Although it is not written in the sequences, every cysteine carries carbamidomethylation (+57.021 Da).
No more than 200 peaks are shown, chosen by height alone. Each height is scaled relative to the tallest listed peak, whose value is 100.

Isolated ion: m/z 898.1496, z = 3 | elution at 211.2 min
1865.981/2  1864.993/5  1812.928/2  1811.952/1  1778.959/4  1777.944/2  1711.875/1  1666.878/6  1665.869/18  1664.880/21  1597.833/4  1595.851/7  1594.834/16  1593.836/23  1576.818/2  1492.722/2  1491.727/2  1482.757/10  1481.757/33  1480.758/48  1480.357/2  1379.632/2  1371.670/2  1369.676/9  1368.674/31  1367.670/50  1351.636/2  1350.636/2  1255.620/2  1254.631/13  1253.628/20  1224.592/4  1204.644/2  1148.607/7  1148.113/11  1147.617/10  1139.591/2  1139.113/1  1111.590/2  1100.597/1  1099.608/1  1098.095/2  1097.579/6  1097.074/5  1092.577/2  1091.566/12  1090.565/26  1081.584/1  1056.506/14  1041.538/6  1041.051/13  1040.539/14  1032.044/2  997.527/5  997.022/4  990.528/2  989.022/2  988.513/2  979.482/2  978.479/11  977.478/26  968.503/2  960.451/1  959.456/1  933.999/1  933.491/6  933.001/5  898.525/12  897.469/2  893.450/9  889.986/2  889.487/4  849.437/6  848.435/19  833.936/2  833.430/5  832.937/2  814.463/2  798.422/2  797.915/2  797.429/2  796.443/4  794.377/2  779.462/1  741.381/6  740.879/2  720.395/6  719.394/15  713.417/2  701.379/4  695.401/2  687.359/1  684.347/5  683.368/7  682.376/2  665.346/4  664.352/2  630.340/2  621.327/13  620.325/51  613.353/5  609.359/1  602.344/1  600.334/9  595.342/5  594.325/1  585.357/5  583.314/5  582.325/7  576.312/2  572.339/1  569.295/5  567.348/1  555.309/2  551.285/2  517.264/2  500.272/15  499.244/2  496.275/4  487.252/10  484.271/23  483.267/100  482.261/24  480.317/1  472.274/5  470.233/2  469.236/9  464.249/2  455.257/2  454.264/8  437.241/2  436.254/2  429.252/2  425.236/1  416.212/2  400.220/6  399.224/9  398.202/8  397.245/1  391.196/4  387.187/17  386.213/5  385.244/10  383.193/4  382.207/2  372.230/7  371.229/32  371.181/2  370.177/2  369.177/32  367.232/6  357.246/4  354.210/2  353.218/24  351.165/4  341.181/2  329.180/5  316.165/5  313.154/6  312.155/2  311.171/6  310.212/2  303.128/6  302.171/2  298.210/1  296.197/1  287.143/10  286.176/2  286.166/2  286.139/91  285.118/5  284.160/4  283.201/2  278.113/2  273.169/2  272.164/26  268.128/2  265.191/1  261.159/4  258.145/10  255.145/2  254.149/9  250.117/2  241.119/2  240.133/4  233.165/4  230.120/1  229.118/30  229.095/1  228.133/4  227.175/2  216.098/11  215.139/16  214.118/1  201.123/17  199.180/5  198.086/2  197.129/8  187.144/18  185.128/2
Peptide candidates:
- IDGITLSQSLAIINYLEEVHPNPR - firm, 99%
Modifications: none
Theoretical neutral mass: 2691.4232 Da
Share of listed intensity explained: 72%
Bonds covered: 20 of 23
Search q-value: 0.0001
Matched peaks: 185.128 internal LA; 187.144 internal IT-CO; 197.129 internal IT-H2O; 198.086 internal SQ-H2O; 199.180 internal II-CO; 201.123 a2; 215.139 internal IT; 216.098 internal SQ; 227.175 internal II; 228.133 internal IN; 229.118 b2; 230.120 b2 isotope; 250.117 internal NY-CO; 255.145 y2-NH3; 258.145 a3; 268.128 b3-H2O; 278.113 internal NY; 284.160 internal TLS-H2O; 285.118 internal SQS-H2O; 286.139 b3; 287.143 b3 isotope; 298.210 internal LAI; 302.171 internal TLS; 303.128 internal SQS; 311.171 internal LSQ-H2O; 329.180 internal LSQ; 371.229 a4; 372.230 a4 isotope; 385.244 internal GITL; 386.213 y3; 387.187 internal DGIT; 391.196 internal INY; 399.224 b4; 400.220 internal QSLA; 416.212 y7-NH3²⁺; 472.274 a5; 482.261 b5-H2O; 483.267 y4; 484.271 y4 isotope; 500.272 b5; 585.357 a6; 595.342 b6-H2O; 613.353 b6; 620.325 y5; 621.327 y5 isotope; 682.376 b7-H2O; 684.347 y11²⁺; 719.394 y6; 720.395 y6 isotope; 740.879 y12²⁺; 797.429 y13²⁺; 832.937 y14²⁺; 848.435 y7; 849.437 y7 isotope; 889.487 y15²⁺; 889.986 y15²⁺ isotope; 933.001 y16²⁺; 959.456 y8-H2O; 977.478 y8; 978.479 y8 isotope; 979.482 y8 2nd isotope; 988.513 y17-NH3²⁺; 989.022 y17-NH3²⁺ isotope; 997.022 y17²⁺; 997.527 y17²⁺ isotope; 1040.539 y18²⁺; 1081.584 b11-H2O; 1090.565 y9; 1091.566 y9 isotope; 1092.577 y9 2nd isotope; 1097.074 y19²⁺; 1097.579 y19²⁺ isotope; 1099.608 b11; 1147.617 y20²⁺; 1148.113 y20²⁺ isotope; 1148.607 y20²⁺ 2nd isotope; 1253.628 y10; 1254.631 y10 isotope; 1350.636 y11-NH3; 1351.636 y11-NH3 isotope; 1367.670 y11; 1368.674 y11 isotope; 1369.676 y11 2nd isotope; 1480.758 y12; 1481.757 y12 isotope; 1482.757 y12 2nd isotope; 1576.818 y13-NH3; 1593.836 y13; 1594.834 y13 isotope; 1595.851 y13 2nd isotope; 1664.880 y14; 1777.944 y15; 1778.959 y15 isotope; 1864.993 y16; 1865.981 y16 isotope

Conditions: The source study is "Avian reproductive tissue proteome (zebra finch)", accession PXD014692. Organism of origin: Taeniopygia guttata. Digestion enzyme: trypsin. Spectra were acquired by HCD fragmentation; the instrument was Q Exactive.